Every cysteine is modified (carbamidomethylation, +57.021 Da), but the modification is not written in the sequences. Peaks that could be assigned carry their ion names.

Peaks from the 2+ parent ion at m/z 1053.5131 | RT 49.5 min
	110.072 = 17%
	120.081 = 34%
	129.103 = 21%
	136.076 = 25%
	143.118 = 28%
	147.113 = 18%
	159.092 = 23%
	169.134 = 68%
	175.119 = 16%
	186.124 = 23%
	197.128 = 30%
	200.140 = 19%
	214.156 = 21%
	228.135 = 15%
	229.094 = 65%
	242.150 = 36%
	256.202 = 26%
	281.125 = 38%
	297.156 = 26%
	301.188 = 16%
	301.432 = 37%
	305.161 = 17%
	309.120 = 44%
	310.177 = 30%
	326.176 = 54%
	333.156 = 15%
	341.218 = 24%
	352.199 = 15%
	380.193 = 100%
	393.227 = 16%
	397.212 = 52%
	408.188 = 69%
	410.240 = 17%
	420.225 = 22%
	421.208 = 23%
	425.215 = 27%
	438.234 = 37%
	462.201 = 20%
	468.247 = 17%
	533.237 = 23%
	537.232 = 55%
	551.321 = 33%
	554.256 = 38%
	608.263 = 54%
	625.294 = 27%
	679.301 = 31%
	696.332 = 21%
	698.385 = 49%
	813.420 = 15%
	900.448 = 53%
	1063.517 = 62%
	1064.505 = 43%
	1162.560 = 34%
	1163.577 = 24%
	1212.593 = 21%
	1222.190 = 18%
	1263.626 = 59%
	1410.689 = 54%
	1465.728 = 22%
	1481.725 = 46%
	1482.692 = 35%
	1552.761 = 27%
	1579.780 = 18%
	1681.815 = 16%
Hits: unassigned

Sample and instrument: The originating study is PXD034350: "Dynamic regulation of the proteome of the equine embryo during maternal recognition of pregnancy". In terms of species, the sample is from Equus caballus. Embryo samples concentrated on 10K Amicon filters, short SDS-PAGE, in-gel reduction, alkylation, LysC and trypsin digestion; nano-LC on a 50 cm C18 EasySpray column coupled to a Q Exactive HF-X, data-dependent acquisition, MaxQuant analysis. Recorded for this sample: material: embryo (conceptus). The protease used was trypsin. Note that fragmentation was by HCD.